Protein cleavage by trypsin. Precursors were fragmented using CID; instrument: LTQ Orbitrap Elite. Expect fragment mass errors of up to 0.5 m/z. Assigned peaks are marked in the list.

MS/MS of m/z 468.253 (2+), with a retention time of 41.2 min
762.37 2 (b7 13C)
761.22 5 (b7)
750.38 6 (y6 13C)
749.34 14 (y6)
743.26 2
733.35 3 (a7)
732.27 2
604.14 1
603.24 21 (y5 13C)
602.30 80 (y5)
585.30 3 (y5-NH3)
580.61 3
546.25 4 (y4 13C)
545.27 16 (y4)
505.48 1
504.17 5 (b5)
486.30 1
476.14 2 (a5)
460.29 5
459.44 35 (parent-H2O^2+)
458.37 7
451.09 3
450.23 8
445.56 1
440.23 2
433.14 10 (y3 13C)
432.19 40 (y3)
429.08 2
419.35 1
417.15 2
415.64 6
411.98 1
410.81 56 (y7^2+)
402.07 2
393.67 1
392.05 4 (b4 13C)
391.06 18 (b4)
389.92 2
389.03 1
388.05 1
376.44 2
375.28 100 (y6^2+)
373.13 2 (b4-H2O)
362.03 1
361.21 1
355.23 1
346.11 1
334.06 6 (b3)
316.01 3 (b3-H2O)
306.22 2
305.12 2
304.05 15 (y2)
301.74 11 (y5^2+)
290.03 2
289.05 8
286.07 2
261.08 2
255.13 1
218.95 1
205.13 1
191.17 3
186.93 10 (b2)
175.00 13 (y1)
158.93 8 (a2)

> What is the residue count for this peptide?
Its length is 8 residues.

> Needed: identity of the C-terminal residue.
Arginine, i.e. R.

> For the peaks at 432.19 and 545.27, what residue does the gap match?
Measured gap 113.08 versus residue mass 113.08: a match to leucine or isoleucine (L/I).

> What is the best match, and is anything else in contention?
DAFGIKER (high)